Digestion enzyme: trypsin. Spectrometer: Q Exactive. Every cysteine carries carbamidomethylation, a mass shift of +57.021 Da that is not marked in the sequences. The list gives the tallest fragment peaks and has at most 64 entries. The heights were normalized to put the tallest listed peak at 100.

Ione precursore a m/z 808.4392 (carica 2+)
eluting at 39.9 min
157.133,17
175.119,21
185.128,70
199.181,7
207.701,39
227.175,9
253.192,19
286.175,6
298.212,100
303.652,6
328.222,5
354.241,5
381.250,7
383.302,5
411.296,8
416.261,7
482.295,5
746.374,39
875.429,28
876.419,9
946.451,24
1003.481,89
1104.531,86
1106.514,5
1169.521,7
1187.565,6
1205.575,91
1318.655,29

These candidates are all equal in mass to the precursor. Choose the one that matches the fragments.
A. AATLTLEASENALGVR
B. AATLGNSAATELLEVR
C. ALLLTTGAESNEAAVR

Choice C (ALLLTTGAESNEAAVR). Matched b and y ions per candidate: 1 for A, 1 for B and 12 for C.

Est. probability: 99%
Fragment matches: y1 (175.119), y4 (416.261), y7 (746.374), y8 (875.429), y9 (946.451), y10 (1003.481), y11 (1104.531), y12 (1205.575), y13 (1318.655), b2 (185.128), b3 (298.212), b4 (411.296), y12-H2O (1187.565), a2 (157.133), a4 (383.302), internal LL-CO (199.181), internal LL (227.175), internal LLT (328.222)